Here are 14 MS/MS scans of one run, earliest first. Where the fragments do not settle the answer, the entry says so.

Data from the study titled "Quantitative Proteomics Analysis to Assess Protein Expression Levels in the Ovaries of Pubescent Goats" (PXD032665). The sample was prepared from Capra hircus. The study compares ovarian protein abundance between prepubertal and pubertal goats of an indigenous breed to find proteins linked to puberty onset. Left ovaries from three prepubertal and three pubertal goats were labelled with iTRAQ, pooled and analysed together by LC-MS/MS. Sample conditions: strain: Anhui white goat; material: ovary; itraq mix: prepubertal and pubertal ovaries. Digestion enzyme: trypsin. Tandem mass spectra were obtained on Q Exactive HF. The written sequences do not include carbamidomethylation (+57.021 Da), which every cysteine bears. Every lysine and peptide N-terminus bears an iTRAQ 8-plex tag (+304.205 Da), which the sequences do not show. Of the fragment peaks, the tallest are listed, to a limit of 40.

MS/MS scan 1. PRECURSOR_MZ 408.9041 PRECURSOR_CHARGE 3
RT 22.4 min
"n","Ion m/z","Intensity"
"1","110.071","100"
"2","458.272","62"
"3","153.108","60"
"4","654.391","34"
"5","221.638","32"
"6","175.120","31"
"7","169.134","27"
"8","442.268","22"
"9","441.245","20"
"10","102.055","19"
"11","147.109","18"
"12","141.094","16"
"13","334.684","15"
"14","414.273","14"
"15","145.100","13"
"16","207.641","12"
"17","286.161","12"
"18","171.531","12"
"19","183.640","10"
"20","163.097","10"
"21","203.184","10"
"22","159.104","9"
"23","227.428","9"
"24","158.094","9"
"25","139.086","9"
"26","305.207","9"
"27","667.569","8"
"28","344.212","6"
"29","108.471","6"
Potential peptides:
1) HEPVPSVR 70%
Assigned peaks: [(175.120, "y1"), (458.272, "y4"), (654.391, "y6"), (442.268, "b1"), (221.638, "b1²⁺"), (286.161, "b2²⁺"), (334.684, "b3²⁺"), (158.094, "y1-NH3"), (441.245, "y4-NH3"), (414.273, "a1"), (102.055, "imm. E"), (110.071, "imm. H")]

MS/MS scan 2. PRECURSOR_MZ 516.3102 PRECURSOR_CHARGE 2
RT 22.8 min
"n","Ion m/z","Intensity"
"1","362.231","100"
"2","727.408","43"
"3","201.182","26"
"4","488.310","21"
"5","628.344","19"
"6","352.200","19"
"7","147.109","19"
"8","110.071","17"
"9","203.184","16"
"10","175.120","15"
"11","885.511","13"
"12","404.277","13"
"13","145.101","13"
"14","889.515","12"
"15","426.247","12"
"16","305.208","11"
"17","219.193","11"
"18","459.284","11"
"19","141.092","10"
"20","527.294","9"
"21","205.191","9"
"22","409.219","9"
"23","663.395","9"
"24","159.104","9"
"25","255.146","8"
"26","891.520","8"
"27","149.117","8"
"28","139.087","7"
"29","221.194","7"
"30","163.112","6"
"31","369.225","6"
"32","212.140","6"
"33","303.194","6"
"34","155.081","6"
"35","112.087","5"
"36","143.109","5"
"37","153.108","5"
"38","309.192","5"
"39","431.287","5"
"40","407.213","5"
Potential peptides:
1) VTTGPPR 85%
Chemical formula: C38[13C]7H78N13[15N]O13
Mass error: -1.9 ppm
Cleavages seen: 5 of 6
Protein: Uncharacterized protein (A0A8C2QQ49)
Protein's organism: Capra hircus
Assigned peaks: [(175.120, "y1"), (369.225, "y3"), (426.247, "y4"), (527.294, "y5"), (628.344, "y6"), (404.277, "b1"), (663.395, "b4"), (255.146, "y2-NH3"), (352.200, "y3-NH3"), (409.219, "y4-NH3"), (112.087, "imm. R-NH3")]

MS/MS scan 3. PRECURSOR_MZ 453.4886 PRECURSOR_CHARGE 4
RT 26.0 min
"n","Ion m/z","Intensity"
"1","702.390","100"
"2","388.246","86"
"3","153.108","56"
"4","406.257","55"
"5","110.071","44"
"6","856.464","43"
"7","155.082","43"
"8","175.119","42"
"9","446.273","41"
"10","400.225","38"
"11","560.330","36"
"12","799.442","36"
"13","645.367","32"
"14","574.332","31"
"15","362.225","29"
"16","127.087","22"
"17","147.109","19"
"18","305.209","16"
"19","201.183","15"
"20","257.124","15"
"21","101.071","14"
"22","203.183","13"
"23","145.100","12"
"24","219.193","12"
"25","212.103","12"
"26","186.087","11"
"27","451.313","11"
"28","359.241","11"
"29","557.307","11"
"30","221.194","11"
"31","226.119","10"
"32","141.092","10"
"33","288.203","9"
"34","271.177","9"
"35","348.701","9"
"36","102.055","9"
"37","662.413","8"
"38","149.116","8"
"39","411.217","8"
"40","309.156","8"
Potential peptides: unknown
Part of the spectrum fits: TPGPGAQSALR, 3+, precursor 453.59. Ions: y1 175.119, y2 288.203, y3 359.241, y4 446.273, y5 574.332, y6 645.367, y7 702.390, y8 799.442, y9 856.464

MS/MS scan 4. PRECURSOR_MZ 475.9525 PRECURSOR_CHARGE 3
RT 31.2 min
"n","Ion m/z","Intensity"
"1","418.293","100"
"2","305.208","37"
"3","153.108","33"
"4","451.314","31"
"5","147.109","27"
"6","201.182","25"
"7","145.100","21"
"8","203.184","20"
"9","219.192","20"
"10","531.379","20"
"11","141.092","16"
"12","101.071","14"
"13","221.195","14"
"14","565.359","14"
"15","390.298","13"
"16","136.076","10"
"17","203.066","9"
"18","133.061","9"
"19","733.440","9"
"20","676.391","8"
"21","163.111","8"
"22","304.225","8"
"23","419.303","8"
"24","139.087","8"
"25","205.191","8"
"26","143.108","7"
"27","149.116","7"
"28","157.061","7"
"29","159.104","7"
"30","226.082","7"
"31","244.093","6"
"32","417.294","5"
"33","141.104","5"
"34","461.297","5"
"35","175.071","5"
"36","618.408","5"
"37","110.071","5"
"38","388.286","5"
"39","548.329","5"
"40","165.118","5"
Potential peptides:
1) ILSDQNK 95%
Chemical formula: C48[13C]14H108N16[15N]2O19
Mass error: -6.4 ppm
Cleavages seen: 6 of 6
Assigned peaks: [(451.314, "y1"), (565.359, "y2"), (418.293, "b1"), (531.379, "b2"), (618.408, "b3"), (733.440, "b4"), (548.329, "y2-NH3"), (676.391, "y3-NH3"), (390.298, "a1"), (101.071, "imm. Q"), (305.208, "cleaved tag")]

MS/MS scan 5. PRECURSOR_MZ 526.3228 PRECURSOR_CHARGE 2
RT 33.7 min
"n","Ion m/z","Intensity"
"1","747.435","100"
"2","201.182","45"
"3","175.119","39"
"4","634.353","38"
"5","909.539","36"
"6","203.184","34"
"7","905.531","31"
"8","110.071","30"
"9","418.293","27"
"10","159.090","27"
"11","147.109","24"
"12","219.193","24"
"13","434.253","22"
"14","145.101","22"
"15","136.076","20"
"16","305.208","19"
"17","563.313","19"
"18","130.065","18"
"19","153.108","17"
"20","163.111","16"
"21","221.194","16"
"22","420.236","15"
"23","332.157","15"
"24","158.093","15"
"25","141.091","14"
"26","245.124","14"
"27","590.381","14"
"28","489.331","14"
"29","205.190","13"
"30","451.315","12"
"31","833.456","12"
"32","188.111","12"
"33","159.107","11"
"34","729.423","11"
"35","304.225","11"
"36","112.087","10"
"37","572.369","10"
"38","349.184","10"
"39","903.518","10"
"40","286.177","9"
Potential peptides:
1) LATLSSR 65%
Assigned peaks: [(175.119, "y1"), (349.184, "y3"), (563.313, "y5"), (634.353, "y6"), (418.293, "b1"), (489.331, "b2"), (590.381, "b3"), (158.093, "y1-NH3"), (245.124, "y2-NH3"), (332.157, "y3-NH3"), (572.369, "b3-H2O"), (286.177, "internal ATL"), (112.087, "imm. R-NH3")]

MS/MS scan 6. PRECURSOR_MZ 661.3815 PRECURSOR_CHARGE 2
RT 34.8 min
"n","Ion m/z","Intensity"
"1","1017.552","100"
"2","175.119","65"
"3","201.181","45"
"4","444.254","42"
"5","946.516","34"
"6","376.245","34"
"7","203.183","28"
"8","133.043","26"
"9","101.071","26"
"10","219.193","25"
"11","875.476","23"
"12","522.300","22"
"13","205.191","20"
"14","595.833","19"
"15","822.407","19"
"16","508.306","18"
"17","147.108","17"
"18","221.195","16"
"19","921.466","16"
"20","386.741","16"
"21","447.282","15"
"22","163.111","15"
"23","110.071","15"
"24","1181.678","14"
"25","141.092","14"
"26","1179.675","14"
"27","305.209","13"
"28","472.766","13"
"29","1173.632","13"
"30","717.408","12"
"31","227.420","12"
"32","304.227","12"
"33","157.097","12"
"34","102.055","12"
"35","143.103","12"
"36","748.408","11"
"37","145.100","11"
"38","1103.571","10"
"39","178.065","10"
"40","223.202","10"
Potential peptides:
1) AAGTCGVLLR 80%
Assigned peaks: [(175.119, "y1"), (717.408, "y6"), (875.476, "y8"), (946.516, "y9"), (376.245, "b1"), (447.282, "b2"), (822.407, "b6"), (921.466, "b7"), (133.043, "imm. C(cam)")]

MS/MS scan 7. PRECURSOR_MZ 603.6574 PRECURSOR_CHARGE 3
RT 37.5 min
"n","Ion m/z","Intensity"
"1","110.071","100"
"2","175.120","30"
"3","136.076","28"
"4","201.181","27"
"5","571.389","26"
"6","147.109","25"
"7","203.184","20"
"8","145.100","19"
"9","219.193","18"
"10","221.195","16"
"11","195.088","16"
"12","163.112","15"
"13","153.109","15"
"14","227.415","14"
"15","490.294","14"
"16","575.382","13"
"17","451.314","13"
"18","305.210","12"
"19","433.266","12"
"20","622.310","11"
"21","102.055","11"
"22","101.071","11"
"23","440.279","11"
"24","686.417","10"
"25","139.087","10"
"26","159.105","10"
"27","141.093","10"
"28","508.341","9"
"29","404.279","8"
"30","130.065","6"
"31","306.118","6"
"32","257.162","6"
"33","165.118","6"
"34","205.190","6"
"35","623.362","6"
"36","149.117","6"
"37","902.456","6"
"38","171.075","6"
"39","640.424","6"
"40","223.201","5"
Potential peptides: no peptide assigned

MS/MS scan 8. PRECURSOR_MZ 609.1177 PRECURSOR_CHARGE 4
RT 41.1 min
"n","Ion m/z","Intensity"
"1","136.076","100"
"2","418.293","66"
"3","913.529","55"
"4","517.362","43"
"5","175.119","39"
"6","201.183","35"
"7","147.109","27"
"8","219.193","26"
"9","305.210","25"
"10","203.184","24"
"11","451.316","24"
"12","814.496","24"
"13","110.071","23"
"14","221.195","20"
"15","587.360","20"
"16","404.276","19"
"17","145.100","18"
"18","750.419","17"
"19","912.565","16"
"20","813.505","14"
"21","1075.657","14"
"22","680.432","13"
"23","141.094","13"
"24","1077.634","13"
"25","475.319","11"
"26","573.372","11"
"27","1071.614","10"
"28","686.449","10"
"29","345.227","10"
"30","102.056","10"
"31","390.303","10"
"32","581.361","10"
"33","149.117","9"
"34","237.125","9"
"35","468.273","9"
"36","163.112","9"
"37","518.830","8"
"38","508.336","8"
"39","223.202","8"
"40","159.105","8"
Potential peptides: no confident match

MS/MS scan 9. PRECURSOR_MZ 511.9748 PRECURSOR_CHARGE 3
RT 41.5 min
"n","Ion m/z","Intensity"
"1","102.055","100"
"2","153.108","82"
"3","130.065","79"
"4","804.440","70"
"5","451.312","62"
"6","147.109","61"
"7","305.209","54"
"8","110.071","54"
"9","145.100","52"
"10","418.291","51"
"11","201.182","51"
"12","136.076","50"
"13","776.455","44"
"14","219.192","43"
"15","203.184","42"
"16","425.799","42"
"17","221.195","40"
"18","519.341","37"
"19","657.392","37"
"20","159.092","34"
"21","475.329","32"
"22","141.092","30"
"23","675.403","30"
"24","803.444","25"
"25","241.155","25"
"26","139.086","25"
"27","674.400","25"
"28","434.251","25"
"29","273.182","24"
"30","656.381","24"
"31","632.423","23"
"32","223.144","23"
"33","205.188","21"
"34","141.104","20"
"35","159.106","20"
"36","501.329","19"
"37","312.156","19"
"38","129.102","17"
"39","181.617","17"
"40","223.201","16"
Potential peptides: none found

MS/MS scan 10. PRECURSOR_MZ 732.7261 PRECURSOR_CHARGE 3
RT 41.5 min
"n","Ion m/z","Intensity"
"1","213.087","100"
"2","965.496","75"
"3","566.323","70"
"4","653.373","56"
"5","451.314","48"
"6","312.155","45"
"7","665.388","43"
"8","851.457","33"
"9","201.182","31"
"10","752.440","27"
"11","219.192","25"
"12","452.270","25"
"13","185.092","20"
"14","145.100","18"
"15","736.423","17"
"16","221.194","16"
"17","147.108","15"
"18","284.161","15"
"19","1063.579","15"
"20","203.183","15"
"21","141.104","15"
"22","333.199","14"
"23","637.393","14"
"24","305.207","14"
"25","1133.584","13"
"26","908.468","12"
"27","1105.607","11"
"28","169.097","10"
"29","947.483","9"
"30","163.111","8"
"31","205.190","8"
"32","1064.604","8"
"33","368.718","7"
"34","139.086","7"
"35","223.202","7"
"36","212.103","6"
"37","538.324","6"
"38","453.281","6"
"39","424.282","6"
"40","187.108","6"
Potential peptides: no reliable match

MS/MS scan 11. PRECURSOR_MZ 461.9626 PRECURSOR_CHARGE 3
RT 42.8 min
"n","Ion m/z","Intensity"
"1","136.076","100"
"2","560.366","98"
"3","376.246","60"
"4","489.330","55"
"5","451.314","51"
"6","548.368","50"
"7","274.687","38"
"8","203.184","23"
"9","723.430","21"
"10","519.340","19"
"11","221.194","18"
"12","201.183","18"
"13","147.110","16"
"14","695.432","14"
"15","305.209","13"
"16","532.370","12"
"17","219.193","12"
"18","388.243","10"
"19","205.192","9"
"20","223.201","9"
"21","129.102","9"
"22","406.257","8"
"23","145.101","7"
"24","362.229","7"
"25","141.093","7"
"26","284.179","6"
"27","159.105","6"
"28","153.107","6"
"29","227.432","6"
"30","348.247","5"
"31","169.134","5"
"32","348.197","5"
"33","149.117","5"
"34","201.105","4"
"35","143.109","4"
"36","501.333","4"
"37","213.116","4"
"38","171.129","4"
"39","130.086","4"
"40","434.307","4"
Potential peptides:
1) ALAYIPK 85%
Chemical formula: C52[13C]14H110N14[15N]2O15
Mass error: -6.3 ppm
Cleavages seen: 6 of 6
Protein: Multimerin-1 (MMRN1, A0A452FPQ0)
Protein's organism: Capra hircus
Assigned peaks: [(451.314, "y1"), (548.368, "y2"), (274.687, "y2²⁺"), (376.246, "b1"), (489.330, "b2"), (560.366, "b3"), (723.430, "b4"), (532.370, "a3"), (695.432, "a4"), (136.076, "imm. Y"), (305.209, "cleaved tag")]

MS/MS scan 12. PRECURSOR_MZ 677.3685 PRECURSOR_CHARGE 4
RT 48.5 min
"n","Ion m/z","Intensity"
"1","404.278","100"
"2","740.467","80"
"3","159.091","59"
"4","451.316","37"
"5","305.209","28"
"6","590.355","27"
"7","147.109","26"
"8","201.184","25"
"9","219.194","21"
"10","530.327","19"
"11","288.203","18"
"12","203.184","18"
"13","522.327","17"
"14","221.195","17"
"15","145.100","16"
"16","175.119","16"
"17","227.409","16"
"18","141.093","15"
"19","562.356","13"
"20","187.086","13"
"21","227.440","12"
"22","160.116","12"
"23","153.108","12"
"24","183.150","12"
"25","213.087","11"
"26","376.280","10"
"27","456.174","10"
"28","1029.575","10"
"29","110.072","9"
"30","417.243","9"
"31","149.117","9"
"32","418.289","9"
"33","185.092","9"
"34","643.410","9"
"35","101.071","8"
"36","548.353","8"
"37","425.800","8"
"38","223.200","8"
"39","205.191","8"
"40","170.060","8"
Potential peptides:
1) VWPDQDKEASSDPLLELR 99%
Chemical formula: C106[13C]14H192N30[15N]2O38
Mass error: -1.4 ppm
Cleavages seen: 9 of 17
Assigned peaks: [(175.119, "y1"), (288.203, "y2"), (417.243, "y3"), (530.327, "y4"), (643.410, "y5"), (740.467, "y6"), (1029.575, "y9"), (404.278, "b1"), (590.355, "b2"), (376.280, "a1"), (562.356, "a2"), (185.092, "internal PD-CO"), (213.087, "internal PD"), (456.174, "internal PDQD"), (101.071, "imm. Q"), (159.091, "imm. W"), (305.209, "cleaved tag")]

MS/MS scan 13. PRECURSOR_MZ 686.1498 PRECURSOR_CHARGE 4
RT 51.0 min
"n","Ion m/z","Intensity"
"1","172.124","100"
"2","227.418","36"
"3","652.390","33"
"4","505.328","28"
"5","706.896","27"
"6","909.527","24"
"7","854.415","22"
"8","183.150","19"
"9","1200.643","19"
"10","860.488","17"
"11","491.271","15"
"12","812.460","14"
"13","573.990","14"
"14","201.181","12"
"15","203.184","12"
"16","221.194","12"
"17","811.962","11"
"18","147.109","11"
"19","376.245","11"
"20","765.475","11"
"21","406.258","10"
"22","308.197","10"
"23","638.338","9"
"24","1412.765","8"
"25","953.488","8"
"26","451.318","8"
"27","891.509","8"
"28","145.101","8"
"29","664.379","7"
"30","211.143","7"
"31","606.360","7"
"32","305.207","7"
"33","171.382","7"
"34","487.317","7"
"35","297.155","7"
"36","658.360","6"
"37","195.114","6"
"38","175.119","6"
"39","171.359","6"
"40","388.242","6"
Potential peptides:
1) TVFLSGLPPLPAQPDREPAK 99%
Chemical formula: C112[13C]14H205N31[15N]2O34
Mass error: -1.3 ppm
Cleavages seen: 10 of 19
Protein: Mitochondrial ribosomal protein S30 (A0A8C2R3G8)
Protein's organism: Capra hircus
Assigned peaks: [(451.318, "y1"), (658.360, "y9²⁺"), (1412.765, "y10"), (706.896, "y10²⁺"), (811.962, "y12²⁺"), (860.488, "y13²⁺"), (573.990, "y13³⁺"), (406.258, "b1"), (505.328, "b2"), (652.390, "b3"), (765.475, "b4"), (909.527, "b6"), (487.317, "b2-H2O"), (891.509, "b6-H2O"), (297.155, "internal PAQ"), (308.197, "internal LPP"), (812.460, "y12²⁺ 13C")]

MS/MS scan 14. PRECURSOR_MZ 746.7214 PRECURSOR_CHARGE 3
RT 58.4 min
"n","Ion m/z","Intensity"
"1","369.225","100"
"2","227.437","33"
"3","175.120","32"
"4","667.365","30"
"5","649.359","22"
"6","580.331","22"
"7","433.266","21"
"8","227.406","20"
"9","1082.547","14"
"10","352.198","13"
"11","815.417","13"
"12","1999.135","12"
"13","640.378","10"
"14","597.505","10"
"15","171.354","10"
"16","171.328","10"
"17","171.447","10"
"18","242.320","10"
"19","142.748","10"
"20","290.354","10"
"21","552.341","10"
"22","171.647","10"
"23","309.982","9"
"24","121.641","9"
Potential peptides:
1) GAFSPFGNIIDLSMDPPR 90%
Chemical formula: C94[13C]7H156N25[15N]O29S
Mass error: -1.5 ppm
Cleavages seen: 7 of 17
Protein: Negative elongation factor E (NELFE, A0A8C2S5X2)
Protein's organism: Capra hircus
Assigned peaks: [(175.120, "y1"), (369.225, "y3"), (815.417, "y7"), (433.266, "b2"), (580.331, "b3"), (667.365, "b4"), (1082.547, "b8"), (352.198, "y3-NH3"), (649.359, "b4-H2O"), (552.341, "a3")]